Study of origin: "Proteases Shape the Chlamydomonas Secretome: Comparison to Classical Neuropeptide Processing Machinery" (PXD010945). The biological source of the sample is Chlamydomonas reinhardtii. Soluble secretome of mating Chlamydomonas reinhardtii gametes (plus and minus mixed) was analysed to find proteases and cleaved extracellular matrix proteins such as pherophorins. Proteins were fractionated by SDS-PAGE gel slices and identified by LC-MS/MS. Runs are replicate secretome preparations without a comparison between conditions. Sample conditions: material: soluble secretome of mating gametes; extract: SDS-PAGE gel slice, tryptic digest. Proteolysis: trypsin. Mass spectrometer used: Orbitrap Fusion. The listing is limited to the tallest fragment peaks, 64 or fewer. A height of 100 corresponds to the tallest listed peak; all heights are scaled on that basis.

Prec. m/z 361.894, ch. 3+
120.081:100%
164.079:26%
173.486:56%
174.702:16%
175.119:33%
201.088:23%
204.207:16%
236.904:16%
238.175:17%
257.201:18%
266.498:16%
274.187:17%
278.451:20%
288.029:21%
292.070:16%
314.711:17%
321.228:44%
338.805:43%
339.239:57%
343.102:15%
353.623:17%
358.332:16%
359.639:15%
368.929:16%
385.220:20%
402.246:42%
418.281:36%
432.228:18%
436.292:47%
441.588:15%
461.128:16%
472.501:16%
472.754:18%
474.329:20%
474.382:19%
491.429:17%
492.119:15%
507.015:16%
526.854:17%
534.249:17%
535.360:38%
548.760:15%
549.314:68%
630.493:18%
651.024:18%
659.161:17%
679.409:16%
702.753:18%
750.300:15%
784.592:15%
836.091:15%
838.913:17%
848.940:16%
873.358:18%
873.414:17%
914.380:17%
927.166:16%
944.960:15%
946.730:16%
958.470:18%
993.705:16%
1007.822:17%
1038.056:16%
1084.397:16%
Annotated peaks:
| m/z | ion |
|---|---|
| 175.119 | y1 +R |
| 274.187 | y2 +V |
| 402.246 | y3 +Q |
| 549.314 | y4 +F |
| 339.239 | b3 +KPL |
| 436.292 | b4 +P |
| 535.360 | b5 +V |
| 385.220 | y3-NH3 |
| 321.228 | b3-H2O |
| 418.281 | b4-H2O |
| 120.081 | imm F |
Candidate peptides:
1) KPLPVFQVR (almost certain)
Modified residues: none
Calculated mass: 1082.6600 Da
Intensity explained: 34%
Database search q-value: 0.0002
Precursor neutral mass: 1082.660 Da
Order taken from the database: K1-L3